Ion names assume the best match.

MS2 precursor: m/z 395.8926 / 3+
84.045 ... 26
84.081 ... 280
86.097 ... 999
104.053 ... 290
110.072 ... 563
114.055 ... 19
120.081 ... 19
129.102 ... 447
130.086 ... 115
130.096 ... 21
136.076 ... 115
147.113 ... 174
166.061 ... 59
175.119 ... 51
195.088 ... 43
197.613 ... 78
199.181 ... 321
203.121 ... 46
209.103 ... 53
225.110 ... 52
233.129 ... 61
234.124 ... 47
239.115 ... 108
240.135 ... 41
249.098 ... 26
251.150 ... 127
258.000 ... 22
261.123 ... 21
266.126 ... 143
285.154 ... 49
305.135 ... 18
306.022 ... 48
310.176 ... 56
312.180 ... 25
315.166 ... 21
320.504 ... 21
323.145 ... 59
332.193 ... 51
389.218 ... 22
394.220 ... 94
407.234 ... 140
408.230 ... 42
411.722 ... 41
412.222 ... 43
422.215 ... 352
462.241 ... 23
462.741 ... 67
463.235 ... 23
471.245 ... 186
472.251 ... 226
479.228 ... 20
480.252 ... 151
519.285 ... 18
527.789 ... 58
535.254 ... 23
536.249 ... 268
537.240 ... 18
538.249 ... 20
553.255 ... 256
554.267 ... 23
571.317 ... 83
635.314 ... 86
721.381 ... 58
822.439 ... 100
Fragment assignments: none
Proposed peptide: no confident match
Neutral mass: 1184.656 Da

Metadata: The sample is from Homo sapiens. Digestion: trypsin. Fragmentation type: HCD.